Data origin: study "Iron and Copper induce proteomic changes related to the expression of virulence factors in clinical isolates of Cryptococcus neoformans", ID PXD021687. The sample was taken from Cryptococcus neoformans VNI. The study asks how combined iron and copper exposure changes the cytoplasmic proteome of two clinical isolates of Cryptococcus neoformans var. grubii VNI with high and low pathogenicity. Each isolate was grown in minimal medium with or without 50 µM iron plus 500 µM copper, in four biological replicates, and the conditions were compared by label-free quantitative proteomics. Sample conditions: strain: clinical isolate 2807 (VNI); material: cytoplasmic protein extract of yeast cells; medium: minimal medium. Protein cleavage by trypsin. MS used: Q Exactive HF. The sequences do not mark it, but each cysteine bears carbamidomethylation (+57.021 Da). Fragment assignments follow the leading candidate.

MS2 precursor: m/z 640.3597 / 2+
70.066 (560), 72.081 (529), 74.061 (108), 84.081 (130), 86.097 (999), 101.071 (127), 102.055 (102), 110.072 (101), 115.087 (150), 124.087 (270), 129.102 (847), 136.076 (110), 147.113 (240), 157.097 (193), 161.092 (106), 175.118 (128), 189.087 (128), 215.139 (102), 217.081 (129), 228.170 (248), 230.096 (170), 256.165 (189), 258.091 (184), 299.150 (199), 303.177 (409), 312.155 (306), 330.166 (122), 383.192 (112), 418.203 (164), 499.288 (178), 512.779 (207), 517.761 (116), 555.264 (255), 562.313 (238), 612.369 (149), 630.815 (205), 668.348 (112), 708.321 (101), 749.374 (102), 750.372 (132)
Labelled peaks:
* 72.081 = Imm-V
* 84.081 = Imm-K-17
* 86.097 = Imm-L/I
* 110.072 = Imm-H
* 129.102 = a2
* 157.097 = b2
* 175.118 = y1
* 228.170 = a3
* 256.165 = b3
* 303.177 = y3
* 418.203 = y4
* 499.288 = b5
* 512.779 = y9^2
* 555.264 = y5
* 562.313 = y10^2
* 612.369 = b6
* 668.348 = y6
Proposed peptides:
#1 GVVKDIIHDAGR - 99%
Mods: none | Calculated mass: 1278.7044 Da | Precursor error: +0.3 ppm | Matched intensity: 57% | Measured neutral mass: 1278.705 Da | Order taken from the database: G1-V2, K4-D5, A10-G11